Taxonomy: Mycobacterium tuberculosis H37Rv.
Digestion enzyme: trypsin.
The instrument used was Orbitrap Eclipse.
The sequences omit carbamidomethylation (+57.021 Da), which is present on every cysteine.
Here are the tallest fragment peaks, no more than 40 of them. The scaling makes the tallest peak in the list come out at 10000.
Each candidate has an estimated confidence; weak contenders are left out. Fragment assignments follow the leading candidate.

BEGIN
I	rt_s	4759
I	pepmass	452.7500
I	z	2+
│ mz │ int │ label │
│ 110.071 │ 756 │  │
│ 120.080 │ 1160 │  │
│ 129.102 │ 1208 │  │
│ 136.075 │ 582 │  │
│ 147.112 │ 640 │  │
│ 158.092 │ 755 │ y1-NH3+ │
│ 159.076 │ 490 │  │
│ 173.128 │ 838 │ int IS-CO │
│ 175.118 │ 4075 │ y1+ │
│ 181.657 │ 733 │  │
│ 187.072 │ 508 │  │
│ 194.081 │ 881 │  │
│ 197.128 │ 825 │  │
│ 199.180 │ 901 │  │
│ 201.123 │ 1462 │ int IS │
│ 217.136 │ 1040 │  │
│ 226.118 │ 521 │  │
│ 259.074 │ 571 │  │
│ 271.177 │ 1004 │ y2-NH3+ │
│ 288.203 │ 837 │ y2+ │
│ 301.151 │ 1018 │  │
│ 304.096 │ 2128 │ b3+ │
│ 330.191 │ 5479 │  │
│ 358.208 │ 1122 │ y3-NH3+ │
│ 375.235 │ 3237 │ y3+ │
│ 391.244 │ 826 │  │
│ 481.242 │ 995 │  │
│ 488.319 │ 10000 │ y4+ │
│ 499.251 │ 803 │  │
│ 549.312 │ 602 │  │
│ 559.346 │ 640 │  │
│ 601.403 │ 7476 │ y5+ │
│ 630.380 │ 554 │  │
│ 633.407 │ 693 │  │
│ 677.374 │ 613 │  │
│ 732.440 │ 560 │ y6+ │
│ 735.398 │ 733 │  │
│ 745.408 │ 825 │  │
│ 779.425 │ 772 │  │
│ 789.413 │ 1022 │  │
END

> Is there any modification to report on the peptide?
No, nothing to report.

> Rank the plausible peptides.
DGMIISLR
Probability: 0.99
Likely also present: KGDPTLDAGELLK (3+, m/z 452.92): 147.112 -> y1+ | 301.151 -> b3+ | 499.251 -> b5+ | 559.346 -> y5+ | 630.380 -> y6+ | 745.408 -> y7+